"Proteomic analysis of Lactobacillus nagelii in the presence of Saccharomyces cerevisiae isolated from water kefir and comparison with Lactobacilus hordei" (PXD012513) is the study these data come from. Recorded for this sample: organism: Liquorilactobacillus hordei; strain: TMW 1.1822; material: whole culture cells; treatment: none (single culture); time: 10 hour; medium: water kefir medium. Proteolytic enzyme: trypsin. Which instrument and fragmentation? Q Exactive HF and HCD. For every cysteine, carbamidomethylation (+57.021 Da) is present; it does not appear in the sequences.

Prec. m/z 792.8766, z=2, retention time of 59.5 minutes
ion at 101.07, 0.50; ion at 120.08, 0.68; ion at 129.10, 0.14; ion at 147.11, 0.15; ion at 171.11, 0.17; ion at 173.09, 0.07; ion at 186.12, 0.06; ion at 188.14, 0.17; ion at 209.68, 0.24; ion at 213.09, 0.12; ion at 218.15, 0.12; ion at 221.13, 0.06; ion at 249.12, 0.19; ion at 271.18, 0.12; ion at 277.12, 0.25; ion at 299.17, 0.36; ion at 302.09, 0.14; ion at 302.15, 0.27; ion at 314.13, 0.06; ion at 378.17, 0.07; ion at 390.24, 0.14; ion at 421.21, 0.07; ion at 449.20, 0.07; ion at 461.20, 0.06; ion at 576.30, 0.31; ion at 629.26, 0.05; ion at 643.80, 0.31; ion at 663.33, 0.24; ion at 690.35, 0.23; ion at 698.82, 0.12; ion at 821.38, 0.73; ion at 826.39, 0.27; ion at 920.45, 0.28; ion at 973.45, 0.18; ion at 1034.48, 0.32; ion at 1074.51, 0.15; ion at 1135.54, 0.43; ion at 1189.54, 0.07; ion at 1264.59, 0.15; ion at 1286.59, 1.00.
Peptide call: LGQPDTFYSSENVK
How sure: 0.99
Modifications: none | Calculated mass: 1583.7468 Da | Precursor error: -5.1 ppm | Intensity explained: 58% | Cleavages seen: 9 of 13 | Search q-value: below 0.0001 | From protein: Rqc2 homolog RqcH (rqcH, A0A3S6QP97) | Position in protein: 442-455 | Species: Liquorilactobacillus hordei
Labelled peaks:
ion at 101.07, 0.50 <Imm-Q>; ion at 120.08, 0.68 <Imm-F>; ion at 129.10, 0.14 <y1-H2O>; ion at 147.11, 0.15 <y1>; ion at 171.11, 0.17 <b2>; ion at 173.09, 0.07 <?>; ion at 186.12, 0.06 <?>; ion at 188.14, 0.17 <?>; ion at 209.68, 0.24 <?>; ion at 213.09, 0.12 <internal PD>; ion at 218.15, 0.12 <?>; ion at 221.13, 0.06 <internal TF-CO>; ion at 249.12, 0.19 <internal TF>; ion at 271.18, 0.12 <a3>; ion at 277.12, 0.25 <?>; ion at 299.17, 0.36 <b3>; ion at 302.09, 0.14 <?>; ion at 302.15, 0.27 <?>; ion at 314.13, 0.06 <internal PDT>; ion at 378.17, 0.07 <?>; ion at 390.24, 0.14 <?>; ion at 421.21, 0.07 <?>; ion at 449.20, 0.07 <?>; ion at 461.20, 0.06 <internal PDTF>; ion at 576.30, 0.31 <y5>; ion at 629.26, 0.05 <?>; ion at 643.80, 0.31 <y11++>; ion at 663.33, 0.24 <y6>; ion at 690.35, 0.23 <?>; ion at 698.82, 0.12 <y12-H2O++>; ion at 821.38, 0.73 <?>; ion at 826.39, 0.27 <y7>; ion at 920.45, 0.28 <?>; ion at 973.45, 0.18 <y8>; ion at 1034.48, 0.32 <?>; ion at 1074.51, 0.15 <y9>; ion at 1135.54, 0.43 <?>; ion at 1189.54, 0.07 <y10>; ion at 1264.59, 0.15 <?>; ion at 1286.59, 1.00 <y11>.
Another precursor seems to contribute: ATFETNVMNGETAAK, 2+, precursor 792.37. Ions: 173.09 -> b2, 218.15 -> y2, 390.24 -> y4, 449.20 -> b4, 821.38 -> y8, 920.45 -> y9, 1135.54 -> y11, 1264.59 -> y12